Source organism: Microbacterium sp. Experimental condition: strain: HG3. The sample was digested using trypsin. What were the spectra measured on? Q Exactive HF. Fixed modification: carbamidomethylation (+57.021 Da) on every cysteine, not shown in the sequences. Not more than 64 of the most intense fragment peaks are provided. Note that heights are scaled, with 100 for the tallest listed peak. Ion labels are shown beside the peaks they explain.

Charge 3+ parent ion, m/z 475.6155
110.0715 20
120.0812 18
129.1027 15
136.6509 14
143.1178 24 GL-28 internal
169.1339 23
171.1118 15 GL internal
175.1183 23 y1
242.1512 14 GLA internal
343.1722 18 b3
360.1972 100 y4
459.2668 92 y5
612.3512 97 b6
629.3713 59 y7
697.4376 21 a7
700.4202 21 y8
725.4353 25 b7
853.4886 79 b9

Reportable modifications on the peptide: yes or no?
Negative.

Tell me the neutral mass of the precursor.
It comes to 1423.825 Da, via (m/z − 1.00728) × 3.

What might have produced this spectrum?
#1 RGEIVGLAGLVGAGR - secure

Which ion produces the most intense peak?
That's y4 at m/z 360.1972, in other words the last 4 residues (GAGR), charge 1+.